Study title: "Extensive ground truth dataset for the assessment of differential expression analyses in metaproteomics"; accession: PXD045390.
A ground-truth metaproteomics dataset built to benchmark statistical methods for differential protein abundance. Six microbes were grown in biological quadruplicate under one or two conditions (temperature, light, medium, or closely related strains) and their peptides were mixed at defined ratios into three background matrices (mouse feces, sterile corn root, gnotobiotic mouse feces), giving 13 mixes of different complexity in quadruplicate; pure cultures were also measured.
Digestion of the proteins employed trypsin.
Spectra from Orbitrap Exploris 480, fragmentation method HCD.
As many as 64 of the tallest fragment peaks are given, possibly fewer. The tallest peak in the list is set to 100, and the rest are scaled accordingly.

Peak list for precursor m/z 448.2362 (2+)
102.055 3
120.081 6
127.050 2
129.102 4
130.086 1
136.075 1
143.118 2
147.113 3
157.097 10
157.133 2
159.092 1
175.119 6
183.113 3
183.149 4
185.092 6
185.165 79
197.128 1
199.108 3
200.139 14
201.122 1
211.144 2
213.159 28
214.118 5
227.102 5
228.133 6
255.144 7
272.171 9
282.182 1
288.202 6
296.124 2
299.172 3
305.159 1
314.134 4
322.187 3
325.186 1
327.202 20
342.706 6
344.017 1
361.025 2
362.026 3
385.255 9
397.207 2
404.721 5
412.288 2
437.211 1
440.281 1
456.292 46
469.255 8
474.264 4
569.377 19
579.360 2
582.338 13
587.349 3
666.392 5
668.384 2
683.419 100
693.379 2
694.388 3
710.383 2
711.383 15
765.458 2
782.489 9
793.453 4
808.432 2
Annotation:
102.055 imm. E
120.081 imm. F
157.097 a2
175.119 y1
185.092 b2
296.124 b3-H2O
305.159 y2-NH3
314.134 b3
322.187 y2
404.721 y6++
469.255 y3
582.338 y4
711.383 y5
808.432 y6
Peptide call: SPELFFR 0.99
Mods: none
Chemical formula: C43H62N10O11
Share of listed intensity explained: 16%
Backbone bonds with an ion: 6 of 6
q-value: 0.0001
Observed mass: 894.458 Da
Residues whose order the peaks leave open: none
Probably co-isolated: LVNIALPR, charge 2, m/z 448.29; its peaks: b2 213.159, y2 272.171, b3 327.202, y3 385.255, y4 456.292, y5 569.377, y6 683.419, y7 782.489